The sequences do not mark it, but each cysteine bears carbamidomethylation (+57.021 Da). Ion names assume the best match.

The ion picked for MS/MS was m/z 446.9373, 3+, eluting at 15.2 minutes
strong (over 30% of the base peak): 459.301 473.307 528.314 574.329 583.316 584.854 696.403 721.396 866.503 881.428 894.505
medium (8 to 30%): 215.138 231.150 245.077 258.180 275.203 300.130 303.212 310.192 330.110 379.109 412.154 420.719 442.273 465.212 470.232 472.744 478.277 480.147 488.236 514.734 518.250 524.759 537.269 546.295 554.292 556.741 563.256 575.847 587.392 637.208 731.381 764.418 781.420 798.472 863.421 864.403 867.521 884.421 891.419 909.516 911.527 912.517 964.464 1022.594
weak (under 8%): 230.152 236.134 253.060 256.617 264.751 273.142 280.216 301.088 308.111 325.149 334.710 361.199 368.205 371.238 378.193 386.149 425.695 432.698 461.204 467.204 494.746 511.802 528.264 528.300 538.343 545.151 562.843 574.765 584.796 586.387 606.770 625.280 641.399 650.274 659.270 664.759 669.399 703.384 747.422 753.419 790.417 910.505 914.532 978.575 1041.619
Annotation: 275.203 y2 | 473.307 y4 | 586.387 y5 | 798.472 y7 | 528.314 y9^2+ | 584.854 y10^2+ | 641.399 y11^2+ | 753.419 b7 | 866.503 b8 | 258.180 y2-NH3 | 575.847 y10-H2O^2+ | 368.205 b7-H2O^2+
Best candidate: GIITRPDLPTKK (confident, 99%)
Mods: none
Monoisotopic mass: 1337.8031 Da
Matched intensity: 16%
Bonds covered: 7 of 11
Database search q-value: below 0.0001
Residues the ladder does not order: T4-R5, P6-D7, P9-T10
Likely co-fragmented peptide: LEAM[Oxidation]CFDGVKR (3+, m/z 447.88): 303.212 y2 | 459.301 y4 | 461.204 b4 | 574.329 y5 | 721.396 y6 | 881.428 y7

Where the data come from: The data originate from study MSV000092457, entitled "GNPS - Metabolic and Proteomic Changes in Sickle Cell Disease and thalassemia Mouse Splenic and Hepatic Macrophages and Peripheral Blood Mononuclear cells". Sample origin: Mus musculus. Sample details: material: spleen macrophages; health: beta-thalassemia; genotype: Hbbth3/+ (heterozygous beta1/beta2 globin deletion). Digestion of the proteins employed trypsin. Instrument of acquisition: timsTOF Pro 2.